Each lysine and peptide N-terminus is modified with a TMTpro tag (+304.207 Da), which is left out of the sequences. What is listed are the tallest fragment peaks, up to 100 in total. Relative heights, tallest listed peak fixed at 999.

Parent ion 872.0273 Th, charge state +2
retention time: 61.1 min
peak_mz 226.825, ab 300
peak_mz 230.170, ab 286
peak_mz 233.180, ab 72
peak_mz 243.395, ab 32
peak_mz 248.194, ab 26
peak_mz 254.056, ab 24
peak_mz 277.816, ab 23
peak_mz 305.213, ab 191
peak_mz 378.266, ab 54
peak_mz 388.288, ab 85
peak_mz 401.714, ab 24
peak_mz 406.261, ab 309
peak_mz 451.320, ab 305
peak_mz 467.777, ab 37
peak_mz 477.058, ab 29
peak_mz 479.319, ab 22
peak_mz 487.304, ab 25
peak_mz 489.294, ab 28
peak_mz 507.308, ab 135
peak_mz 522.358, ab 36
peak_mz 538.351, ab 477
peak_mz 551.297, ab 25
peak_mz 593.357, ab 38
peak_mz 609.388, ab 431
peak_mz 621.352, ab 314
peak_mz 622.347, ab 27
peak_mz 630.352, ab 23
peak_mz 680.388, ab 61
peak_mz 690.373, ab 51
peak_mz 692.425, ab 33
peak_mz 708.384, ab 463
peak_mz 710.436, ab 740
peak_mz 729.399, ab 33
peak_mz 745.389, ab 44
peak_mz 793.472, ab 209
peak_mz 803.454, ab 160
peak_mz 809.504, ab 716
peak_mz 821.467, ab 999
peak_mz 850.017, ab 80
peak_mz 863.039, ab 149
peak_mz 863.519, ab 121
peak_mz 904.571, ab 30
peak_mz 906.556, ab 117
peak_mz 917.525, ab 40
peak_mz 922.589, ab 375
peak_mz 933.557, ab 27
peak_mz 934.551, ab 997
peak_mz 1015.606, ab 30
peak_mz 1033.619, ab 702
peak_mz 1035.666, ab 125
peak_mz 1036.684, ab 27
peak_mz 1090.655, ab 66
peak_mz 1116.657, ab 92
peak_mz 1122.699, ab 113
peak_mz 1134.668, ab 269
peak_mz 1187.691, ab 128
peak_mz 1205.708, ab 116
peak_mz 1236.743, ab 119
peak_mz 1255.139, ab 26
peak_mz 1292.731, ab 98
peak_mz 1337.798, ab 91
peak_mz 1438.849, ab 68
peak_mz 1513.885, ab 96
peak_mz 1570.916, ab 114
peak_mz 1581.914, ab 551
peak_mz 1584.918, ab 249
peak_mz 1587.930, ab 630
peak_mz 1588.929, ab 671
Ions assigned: 451.320: y1+ +K | 538.351: y2+ +S | 609.388: y3+ +A | 710.436: y4+ +T | 809.504: y5+ +V | 922.589: y6+ +I | 1035.666: y7+ +L | 1122.699: y8+ +S | 1236.743: y9+ +N | 1337.798: y10+ +T | 406.261: b1+ +T | 507.308: b2+ +T | 621.352: b3+ +N | 708.384: b4+ +S | 821.467: b5+ +L | 934.551: b6+ +I | 1033.619: b7+ +V | 1134.668: b8+ +T | 1205.708: b9+ +A | 1292.731: b10+ +S | 692.425: y4-H2O+ | 904.571: y6-H2O+ | 489.294: b2-H2O+ | 690.373: b4-H2O+ | 803.454: b5-H2O+ | 917.525: b6-NH3+ | 1015.606: b7-H2O+ | 1116.657: b8-H2O+ | 1187.691: b9-H2O+ | 378.266: a1+ | 479.319: a2+ | 593.357: a3+ | 680.388: a4+ | 793.472: a5+ | 906.556: a6+ | 863.519: p-NH3++ | 305.213: intact tag
Best match: TTNSLIVTASK - 0.99
Mods: only the fixed ones
Formula: C64[13C]14H137N15[15N]4O24
Calculated monoisotopic mass: 1742.0435 Da
Precursor mass error: -2.0 ppm
Bond coverage: 10 of 10
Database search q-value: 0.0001
Protein's organism: Bdellovibrio bacteriovorus
Precursor neutral mass: 1742.040 Da
Stretches of unproven order: none

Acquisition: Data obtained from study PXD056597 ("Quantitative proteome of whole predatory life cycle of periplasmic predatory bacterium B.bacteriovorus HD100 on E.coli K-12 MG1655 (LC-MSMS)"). The sample under study is from Bdellovibrio bacteriovorus HD100. Conditions of this sample: strain: HD100 and K-12 MG1655; material: cell pellet; genotype: wild type; medium: Ca/HEPES buffer. The digesting enzyme was trypsin. Note that the instrument was Orbitrap Fusion Lumos.